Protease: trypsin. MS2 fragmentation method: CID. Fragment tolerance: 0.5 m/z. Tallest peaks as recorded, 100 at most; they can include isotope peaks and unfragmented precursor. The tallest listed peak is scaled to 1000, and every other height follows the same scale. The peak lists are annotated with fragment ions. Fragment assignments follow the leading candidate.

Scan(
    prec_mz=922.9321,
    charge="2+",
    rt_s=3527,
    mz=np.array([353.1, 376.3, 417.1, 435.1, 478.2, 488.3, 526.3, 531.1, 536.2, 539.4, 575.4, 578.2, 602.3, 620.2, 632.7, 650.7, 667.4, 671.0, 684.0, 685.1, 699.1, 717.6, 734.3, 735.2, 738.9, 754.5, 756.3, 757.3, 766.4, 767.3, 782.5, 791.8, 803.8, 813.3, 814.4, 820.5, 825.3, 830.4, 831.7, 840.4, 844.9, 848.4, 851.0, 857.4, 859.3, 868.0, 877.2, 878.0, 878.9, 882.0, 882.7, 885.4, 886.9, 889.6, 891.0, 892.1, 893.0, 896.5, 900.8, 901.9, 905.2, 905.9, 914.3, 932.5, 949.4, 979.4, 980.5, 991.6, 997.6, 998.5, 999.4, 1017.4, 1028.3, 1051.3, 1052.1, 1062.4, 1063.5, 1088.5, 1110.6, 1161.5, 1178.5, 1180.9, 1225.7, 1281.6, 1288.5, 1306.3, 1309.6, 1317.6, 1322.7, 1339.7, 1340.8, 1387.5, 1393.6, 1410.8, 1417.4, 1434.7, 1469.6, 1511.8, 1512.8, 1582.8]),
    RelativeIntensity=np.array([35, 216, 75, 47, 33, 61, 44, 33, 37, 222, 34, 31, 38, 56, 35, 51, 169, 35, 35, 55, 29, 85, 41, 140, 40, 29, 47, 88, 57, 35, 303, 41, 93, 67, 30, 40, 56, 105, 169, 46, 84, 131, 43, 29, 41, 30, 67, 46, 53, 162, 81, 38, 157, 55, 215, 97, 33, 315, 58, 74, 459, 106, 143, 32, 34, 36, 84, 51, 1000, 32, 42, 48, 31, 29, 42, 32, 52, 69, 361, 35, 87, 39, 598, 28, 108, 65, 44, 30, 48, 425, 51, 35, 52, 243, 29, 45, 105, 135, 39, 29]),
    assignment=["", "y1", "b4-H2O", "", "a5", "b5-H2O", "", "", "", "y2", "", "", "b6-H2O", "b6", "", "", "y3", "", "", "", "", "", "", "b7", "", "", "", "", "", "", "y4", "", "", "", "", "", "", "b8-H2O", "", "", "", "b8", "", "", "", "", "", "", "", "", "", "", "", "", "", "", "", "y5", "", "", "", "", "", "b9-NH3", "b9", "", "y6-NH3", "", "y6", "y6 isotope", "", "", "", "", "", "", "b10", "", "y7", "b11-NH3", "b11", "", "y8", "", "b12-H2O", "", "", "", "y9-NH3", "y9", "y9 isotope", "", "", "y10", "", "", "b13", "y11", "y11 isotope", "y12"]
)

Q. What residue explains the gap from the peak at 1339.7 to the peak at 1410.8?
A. A difference of 71.1 is observed; it matches alanine (A), residue mass 71.0.

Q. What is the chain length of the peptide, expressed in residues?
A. 14 residues long.

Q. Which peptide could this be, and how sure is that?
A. M[Oxidation]DATANDITNDQYK[TMT6plex]
Match confidence: 0.99

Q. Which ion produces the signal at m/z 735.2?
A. Ion: b7. m/z: 735.2. Corresponds to the first 7 residues (MDATAND), charge 1+.

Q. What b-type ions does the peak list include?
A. b6, b7, b8, b9, b10, b11 and b13.

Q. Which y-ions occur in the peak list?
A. y1, y2, y3, y4, y5, y6, y7, y8, y9, y10, y11 and y12.